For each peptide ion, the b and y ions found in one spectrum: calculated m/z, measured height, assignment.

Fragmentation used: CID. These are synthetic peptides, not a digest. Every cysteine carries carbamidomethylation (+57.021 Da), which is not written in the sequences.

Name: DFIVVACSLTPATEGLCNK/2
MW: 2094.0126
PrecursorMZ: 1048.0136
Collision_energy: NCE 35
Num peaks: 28
376.187 2 b3
421.186 3 y3
475.255 3 b4
545.763 1 y10^2
574.324 4 b5
591.292 8 y5
645.361 5 b6
645.822 2 y12^2
720.334 5 y6
805.391 6 b7
821.382 10 y7
860.424 4 y16^2
892.419 7 y8
916.966 2 y17^2
989.472 100 y9
990.500 31 y18^2
1005.507 13 b9
1090.520 44 y10
1106.555 43 b10
1203.604 7 y11
1274.645 4 b12
1290.636 8 y12
1375.693 2 b13
1450.667 8 y13
1504.735 6 b14
1521.704 8 y14
1620.772 3 y15
1674.841 4 b16

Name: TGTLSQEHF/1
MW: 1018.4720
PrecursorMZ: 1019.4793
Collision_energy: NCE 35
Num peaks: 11
303.145 5 y2
373.208 1 b4
432.188 8 y3
560.246 4 y4
588.299 3 b6
647.278 24 y5
717.341 14 b7
760.362 11 y6
854.400 100 b8
861.410 16 y7
918.432 5 y8

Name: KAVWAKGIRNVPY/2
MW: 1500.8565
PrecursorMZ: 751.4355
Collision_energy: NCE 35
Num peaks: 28
279.134 20 y2
299.208 3 b3
427.766 2 b8^2
473.777 1 y8^2
485.287 8 b4
505.817 1 b9^2
509.296 1 y9^2
556.324 16 b5
562.838 7 b10^2
602.335 7 y10^2
612.372 100 b11^2
648.346 14 y5
651.870 13 y11^2
660.899 18 b12^2
684.419 19 b6
687.388 19 y12^2
741.441 2 b7
761.430 5 y6
818.452 51 y7
854.525 9 b8
946.547 30 y8
1010.626 4 b9
1017.584 26 y9
1124.669 3 b10
1203.663 21 y10
1223.737 46 b11
1302.732 3 y11
1373.769 2 y12

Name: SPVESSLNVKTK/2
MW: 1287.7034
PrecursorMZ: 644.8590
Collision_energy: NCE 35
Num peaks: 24
185.092 2 b2
284.160 18 b3
376.255 15 y3
395.245 7 y7^2
413.203 28 b4
438.761 7 y8^2
475.324 9 y4
500.235 8 b5
503.282 9 y9^2
521.282 2 b10^2
552.817 70 y10^2
571.806 5 b11^2
587.267 22 b6
589.367 24 y5
601.343 63 y11^2
700.351 4 b7
702.451 16 y6
789.483 39 y7
814.394 6 b8
876.515 100 y8
913.463 14 b9
1005.557 77 y9
1104.626 25 y10
1142.605 10 b11

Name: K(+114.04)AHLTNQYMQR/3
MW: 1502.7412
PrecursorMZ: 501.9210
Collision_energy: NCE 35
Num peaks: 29
175.119 8 y1
217.613 3 y3^2
226.124 5 b3^2
282.666 2 b4^2
299.144 11 y4^2
303.178 22 y2
314.182 6 b2
333.190 16 b5^2
363.174 6 y5^2
390.212 30 b6^2
420.195 13 y6^2
434.218 100 y3
451.241 34 b3
454.241 88 b7^2
470.719 9 y7^2
527.261 29 y8^2
535.773 54 b8^2
564.325 10 b4
595.790 9 y9^2
597.281 82 y4
601.293 16 b9^2
631.309 31 y10^2
665.373 23 b5
725.340 17 y5
779.416 10 b6
839.383 9 y6
907.474 7 b7
940.431 1 y7
1070.538 1 b8

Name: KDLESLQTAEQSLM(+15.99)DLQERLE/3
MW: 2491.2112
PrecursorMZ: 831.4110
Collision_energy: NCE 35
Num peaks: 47
261.145 5 y2
417.246 19 y3
458.243 1 b8^2
486.256 4 b4
493.761 1 b9^2
525.250 3 y8^2
546.288 30 y4
558.283 7 b10^2
573.288 3 b5
581.792 4 y9^2
622.312 7 b11^2
625.308 4 y10^2
665.828 8 b12^2
674.347 27 y5
686.372 11 b6
689.338 9 y11^2
722.370 11 b13^2
753.859 9 y12^2
787.431 18 y6
789.377 11 y13^2
795.888 16 b14^2
814.430 15 b7
839.901 1 y14^2
853.401 10 b15^2
902.458 28 y7
903.931 14 y15^2
909.943 25 b16^2
915.478 6 b8
960.473 3 y16^2
973.972 35 b17^2
986.515 11 b9
1003.989 3 y17^2
1038.494 37 b18^2
1049.493 19 y8
1068.510 2 y18^2
1115.558 11 b10
1116.544 100 b19^2
1125.052 1 y19^2
1162.577 6 y9
1173.086 36 b20^2
1182.565 2 y20^2
1243.616 6 b11
1249.609 8 y10
1330.649 2 b12
1377.668 2 y11
1443.733 2 b13
1506.710 1 y12

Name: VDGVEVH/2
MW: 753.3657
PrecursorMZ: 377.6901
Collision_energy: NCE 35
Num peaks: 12
156.077 6 y1
215.103 43 b2
255.145 8 y2
272.124 6 b3
328.156 2 y6^2
371.193 2 b4
384.188 33 y3
483.256 6 y4
500.235 3 b5
540.278 100 y5
599.304 1 b6
655.305 24 y6

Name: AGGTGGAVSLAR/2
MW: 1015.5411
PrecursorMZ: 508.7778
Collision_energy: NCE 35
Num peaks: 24
175.119 8 y1
186.087 6 b3
246.156 14 y2
287.135 17 b4
337.203 6 y7^2
344.156 8 b5
359.240 22 y3
365.714 3 y8^2
401.178 10 b6
416.238 16 y9^2
444.749 41 y10^2
446.272 100 y4
472.215 24 b7
473.259 26 y11^2
545.341 73 y5
571.283 21 b8
616.378 28 y6
658.315 10 b9
673.399 62 y7
730.421 87 y8
771.400 11 b10
831.468 8 y9
842.437 6 b11
888.490 5 y10

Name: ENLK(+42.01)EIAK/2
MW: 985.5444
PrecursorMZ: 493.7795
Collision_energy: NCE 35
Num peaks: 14
147.113 10 y1
218.150 29 y2
244.093 5 b2
331.234 23 y3
357.177 6 b3
372.237 24 y6^2
429.258 1 y7^2
460.277 100 y4
527.282 3 b4
630.382 50 y5
656.325 1 b5
743.466 17 y6
769.409 3 b6
840.446 5 b7

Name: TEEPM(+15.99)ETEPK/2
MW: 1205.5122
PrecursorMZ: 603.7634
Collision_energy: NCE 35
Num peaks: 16
231.098 33 b2
244.166 13 y2
360.140 28 b3
373.208 6 y3
375.671 3 y6^2
424.197 17 y7^2
457.193 1 b4
474.256 7 y4
488.718 12 y8^2
553.240 2 y9^2
733.271 3 b6
750.334 2 y6
834.319 3 b7
847.387 100 y7
963.361 10 b8
976.429 58 y8

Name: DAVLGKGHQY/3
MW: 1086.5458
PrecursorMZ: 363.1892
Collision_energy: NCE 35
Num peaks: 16
182.081 9 y1
187.071 14 b2
252.614 1 y4^2
286.140 5 b3
292.674 3 b6^2
310.140 3 y2
321.184 5 b7^2
345.172 40 y6^2
389.714 3 b8^2
399.224 3 b4
401.714 41 y7^2
451.248 100 y8^2
453.743 17 b9^2
456.245 1 b5
486.767 6 y9^2
504.220 36 y4

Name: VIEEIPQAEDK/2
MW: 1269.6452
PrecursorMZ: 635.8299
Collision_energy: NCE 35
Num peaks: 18
213.160 7 b2
262.140 2 y2
342.202 4 b3
344.169 3 y6^2
391.182 2 y3
462.219 4 y4
471.245 19 b4
529.754 9 y9^2
584.329 41 b5
586.296 4 y10^2
590.278 1 y5
687.331 100 y6
800.415 15 y7
809.440 2 b7
880.477 3 b8
929.457 17 y8
1009.520 5 b9
1058.500 48 y9

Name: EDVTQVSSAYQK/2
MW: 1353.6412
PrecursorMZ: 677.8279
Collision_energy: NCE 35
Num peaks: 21
245.077 5 b2
275.171 6 y2
344.145 7 b3
438.235 24 y3
445.193 6 b4
455.735 3 y8^2
506.259 12 y9^2
509.272 17 y4
555.793 36 y10^2
573.251 14 b5
596.304 33 y5
683.336 100 y6
759.352 9 b7
782.404 78 y7
846.384 3 b8
910.463 28 y8
917.421 7 b9
1011.511 34 y9
1080.484 5 b10
1110.579 5 y10
1208.543 8 b11